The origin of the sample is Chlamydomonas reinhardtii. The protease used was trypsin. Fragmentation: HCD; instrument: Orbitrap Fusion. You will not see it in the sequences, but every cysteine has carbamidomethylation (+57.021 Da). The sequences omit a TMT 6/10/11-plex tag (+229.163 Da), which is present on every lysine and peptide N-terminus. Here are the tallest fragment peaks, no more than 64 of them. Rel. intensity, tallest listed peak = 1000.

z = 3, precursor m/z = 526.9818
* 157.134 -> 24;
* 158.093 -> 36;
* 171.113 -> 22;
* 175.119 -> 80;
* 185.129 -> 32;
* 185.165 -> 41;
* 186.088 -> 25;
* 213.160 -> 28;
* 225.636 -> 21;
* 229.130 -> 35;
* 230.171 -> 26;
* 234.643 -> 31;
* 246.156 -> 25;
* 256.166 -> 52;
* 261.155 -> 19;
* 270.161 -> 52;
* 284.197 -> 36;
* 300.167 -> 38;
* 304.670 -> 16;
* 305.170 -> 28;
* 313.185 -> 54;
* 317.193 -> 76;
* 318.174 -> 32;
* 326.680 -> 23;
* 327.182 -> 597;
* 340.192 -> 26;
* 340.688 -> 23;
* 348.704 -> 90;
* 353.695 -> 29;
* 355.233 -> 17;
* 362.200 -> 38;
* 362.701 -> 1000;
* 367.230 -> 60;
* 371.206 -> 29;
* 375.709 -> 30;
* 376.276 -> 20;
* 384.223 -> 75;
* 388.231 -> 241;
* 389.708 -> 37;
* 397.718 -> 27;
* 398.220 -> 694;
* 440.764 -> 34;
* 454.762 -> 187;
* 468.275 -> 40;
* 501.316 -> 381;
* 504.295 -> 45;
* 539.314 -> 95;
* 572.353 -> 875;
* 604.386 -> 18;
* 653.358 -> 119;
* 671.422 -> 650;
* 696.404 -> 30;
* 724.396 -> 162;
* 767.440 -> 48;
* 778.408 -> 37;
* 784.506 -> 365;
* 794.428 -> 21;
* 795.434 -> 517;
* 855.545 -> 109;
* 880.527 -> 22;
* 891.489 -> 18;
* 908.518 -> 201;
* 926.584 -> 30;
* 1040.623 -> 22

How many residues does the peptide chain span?
It contains 14 residues.

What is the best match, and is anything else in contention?
HTANAALVALAAAR - 0.99

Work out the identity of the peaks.
175.119	y1
246.156	y2
317.193	y3
388.231	y4
501.316	y5
572.353	y6
671.422	y7
784.506	y8
855.545	y9
926.584	y10
1040.623	y11
367.230	b1
468.275	b2
234.643	b2(2+)
539.314	b3
270.161	b3(2+)
653.358	b4
327.182	b4(2+)
724.396	b5
362.701	b5(2+)
795.434	b6
398.220	b6(2+)
908.518	b7
454.762	b7(2+)
504.295	b8(2+)
158.093	y1-NH3
229.130	y2-NH3
300.167	y3-NH3
371.206	y4-NH3
225.636	b2-H2O(2+)
261.155	b3-H2O(2+)
318.174	b4-H2O(2+)
353.695	b5-H2O(2+)
778.408	b6-NH3
389.708	b6-NH3(2+)
891.489	b7-NH3
696.404	a5
767.440	a6
880.527	a7
157.134	internal AL-CO
171.113	internal VA
185.129	internal AL
185.165	internal LV-CO
186.088	internal AN
213.160	internal LV
256.166	internal AAL
284.197	internal ALV
355.233	internal AALV
230.171	tag ion

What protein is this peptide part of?
Endoglucanase (CHLRE_17g730600v5, A0A2K3CQY7), residues 357 to 370; number of other genes with the same peptide: 1.

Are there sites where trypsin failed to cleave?
No, none.